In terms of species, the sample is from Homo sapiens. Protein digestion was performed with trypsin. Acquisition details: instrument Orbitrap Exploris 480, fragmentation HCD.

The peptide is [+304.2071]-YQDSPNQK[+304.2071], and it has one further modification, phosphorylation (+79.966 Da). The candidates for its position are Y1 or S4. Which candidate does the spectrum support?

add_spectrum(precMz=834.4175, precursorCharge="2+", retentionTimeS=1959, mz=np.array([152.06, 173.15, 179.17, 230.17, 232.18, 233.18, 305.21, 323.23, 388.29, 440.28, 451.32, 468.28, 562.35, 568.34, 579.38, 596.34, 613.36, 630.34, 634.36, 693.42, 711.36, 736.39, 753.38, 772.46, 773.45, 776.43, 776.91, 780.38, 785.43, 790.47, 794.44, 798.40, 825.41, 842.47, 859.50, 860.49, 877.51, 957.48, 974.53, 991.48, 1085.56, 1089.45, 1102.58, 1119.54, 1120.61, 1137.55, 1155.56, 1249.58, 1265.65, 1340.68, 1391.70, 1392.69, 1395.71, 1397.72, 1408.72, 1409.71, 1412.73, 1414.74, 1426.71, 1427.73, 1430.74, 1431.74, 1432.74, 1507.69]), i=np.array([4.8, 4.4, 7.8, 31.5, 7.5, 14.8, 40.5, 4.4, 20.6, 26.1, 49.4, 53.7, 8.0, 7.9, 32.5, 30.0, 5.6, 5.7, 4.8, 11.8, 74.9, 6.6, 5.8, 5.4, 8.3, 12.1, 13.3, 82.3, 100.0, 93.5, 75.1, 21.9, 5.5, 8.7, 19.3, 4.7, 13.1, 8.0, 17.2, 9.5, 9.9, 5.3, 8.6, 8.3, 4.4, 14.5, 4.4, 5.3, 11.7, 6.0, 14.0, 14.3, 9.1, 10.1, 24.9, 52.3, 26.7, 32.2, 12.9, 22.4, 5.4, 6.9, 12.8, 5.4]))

Agreement with b1 at 468.28, b2 at 596.34 and b3 at 711.36 is found for S4 but not for Y1. The modification sits at S4, so the peptide is [+304.2071]-YQDS[+79.9663]PNQK[+304.2071].

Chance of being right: 0.99
Fragment assignments:
- 305.21: tag ion
- 440.28: a1
- 451.32: y1
- 468.28: b1
- 562.35: y2-NH3
- 568.34: a2
- 579.38: y2
- 596.34: b2
- 693.42: y3
- 711.36: b3
- 772.46: y4-H2O
- 773.45: y4-NH3
- 780.38: b4-H3PO4
- 785.43: parent-H3PO4(2+)
- 790.47: y4
- 825.41: parent-H2O(2+)
- 859.50: y5-H3PO4
- 974.53: y6-H3PO4
- 991.48: b6-H3PO4
- 1089.45: b6
- 1102.58: y7-H3PO4
- 1119.54: b7-H3PO4